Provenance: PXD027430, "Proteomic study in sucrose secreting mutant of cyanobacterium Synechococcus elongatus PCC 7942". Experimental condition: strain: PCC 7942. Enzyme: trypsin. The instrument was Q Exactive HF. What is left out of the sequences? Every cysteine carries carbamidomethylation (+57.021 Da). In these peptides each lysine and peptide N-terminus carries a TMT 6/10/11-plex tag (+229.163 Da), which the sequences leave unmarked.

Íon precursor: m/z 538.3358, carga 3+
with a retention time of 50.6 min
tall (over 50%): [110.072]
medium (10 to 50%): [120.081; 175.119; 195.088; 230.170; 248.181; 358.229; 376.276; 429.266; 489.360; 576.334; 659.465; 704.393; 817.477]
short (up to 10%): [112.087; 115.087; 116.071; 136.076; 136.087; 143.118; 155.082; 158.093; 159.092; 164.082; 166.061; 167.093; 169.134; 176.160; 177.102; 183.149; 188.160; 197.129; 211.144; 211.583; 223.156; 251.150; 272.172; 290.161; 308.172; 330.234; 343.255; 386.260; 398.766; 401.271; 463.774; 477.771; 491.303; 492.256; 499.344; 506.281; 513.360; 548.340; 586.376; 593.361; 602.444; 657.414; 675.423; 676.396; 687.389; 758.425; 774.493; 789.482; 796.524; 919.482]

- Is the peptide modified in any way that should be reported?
  No reportable modification.

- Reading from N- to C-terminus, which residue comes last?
  Lysine, written K.

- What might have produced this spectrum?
  QAFQLHGILK [secure, 99%]

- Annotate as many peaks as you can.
  y(1)+	376.28
y(2)+	489.36
y(3)+	602.44
y(4)+	659.47
y(4)++	330.23
y(5)+	796.52
y(5)++	398.77
b(1)+	358.23
b(2)+	429.27
b(3)+	576.33
b(4)+	704.39
b(5)+	817.48
b(6)++	477.77
b(7)++	506.28
a(2)+	401.27
a(3)+	548.34
a(4)+	676.40
a(5)+	789.48
int HG-CO	167.09
int HG	195.09
int LH-CO	223.16
int LH	251.15
int LHG	308.17
H immonium	110.07
F immonium	120.08
cleaved tag	230.17